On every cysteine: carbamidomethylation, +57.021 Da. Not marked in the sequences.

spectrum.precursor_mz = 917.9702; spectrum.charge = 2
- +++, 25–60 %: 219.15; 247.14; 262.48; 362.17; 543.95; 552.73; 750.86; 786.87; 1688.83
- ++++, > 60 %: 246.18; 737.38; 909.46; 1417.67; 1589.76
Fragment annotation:
246.18 y2
737.38 y13^2+
247.14 b2
362.17 b3
1417.67 b12
1589.76 b14
1688.83 b15
750.86 b13-H2O^2+
219.15 a2
909.46 parent-NH3^2+
Peptide matches: {"VFDSLNDNRNIETAVK": "very likely"}
Elemental formula: C78H127N23O28
Calculated mass: 1833.9221 Da
Share of listed intensity explained: 83%
Bonds covered: 5 of 15
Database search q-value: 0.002
From protein: Pyruvate carboxylase c-terminal domain (pycA, O67484)
Protein positions: 138-153
Organism: Aquifex aeolicus
Precursor neutral mass: 1833.926 Da
Stretches of unproven order: V1-F2, S4-E12, T13-A14

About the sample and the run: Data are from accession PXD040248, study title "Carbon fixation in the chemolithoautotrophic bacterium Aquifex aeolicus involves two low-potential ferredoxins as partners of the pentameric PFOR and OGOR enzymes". Derived from Aquifex aeolicus. The sample: strain: VF5; material: cells; medium: SME mineral medium with H2/CO2 and thiosulfate; time: late exponential phase; extract: soluble fraction. Digestion protease: trypsin. Tandem mass spectra were obtained on Q Exactive by means of HCD fragmentation.